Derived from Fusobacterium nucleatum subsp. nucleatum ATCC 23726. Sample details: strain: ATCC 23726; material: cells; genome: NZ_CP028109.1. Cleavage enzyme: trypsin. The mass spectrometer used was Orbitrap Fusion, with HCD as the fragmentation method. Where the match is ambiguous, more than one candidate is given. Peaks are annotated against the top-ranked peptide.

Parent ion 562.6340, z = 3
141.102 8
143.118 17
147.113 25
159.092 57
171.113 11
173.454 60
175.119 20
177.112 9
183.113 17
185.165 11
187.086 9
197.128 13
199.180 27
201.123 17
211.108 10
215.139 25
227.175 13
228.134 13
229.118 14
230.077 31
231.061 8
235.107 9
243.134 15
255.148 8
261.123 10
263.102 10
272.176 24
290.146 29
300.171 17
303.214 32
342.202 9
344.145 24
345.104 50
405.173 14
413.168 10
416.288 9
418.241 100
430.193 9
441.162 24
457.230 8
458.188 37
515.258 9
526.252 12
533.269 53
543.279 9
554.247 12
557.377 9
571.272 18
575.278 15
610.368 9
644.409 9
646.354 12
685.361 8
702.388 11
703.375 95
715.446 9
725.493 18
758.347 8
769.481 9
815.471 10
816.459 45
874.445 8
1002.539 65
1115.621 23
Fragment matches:
147.113,y1+
303.214,y2+
418.241,y3+
533.269,y4+
646.354,y5+
703.375,y6+
816.459,y7+
1002.539,y8+
1115.621,y9+
228.134,b2+
458.188,b4+
571.272,b5+
515.258,y4-H2O+
685.361,y6-H2O+
211.108,b2-NH3+
441.162,b4-NH3+
554.247,b5-NH3+
430.193,a4+
543.279,a5+
143.118,internal IG-CO
171.113,internal IG
199.180,internal II-CO
201.123,internal DI-CO
227.175,internal II
229.118,internal DI
230.077,internal ND
231.061,internal DD
272.176,internal IW-CO
300.171,internal IW
342.202,internal DII
344.145,internal DDI
345.104,internal NDD
457.230,internal DDII
159.092,imm W
Possible sequences: {"INDDIIWIGIN[Deamidated]DRK": "confident"}
Mods: deamidation on N11
Formula: C75H120N20O24
Calculated mass: 1684.8784 Da
Error: +1.0 ppm
Intensity explained: 69%
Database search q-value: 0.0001
Measured neutral mass: 1684.880 Da
Residues whose order the peaks leave open: I1-N2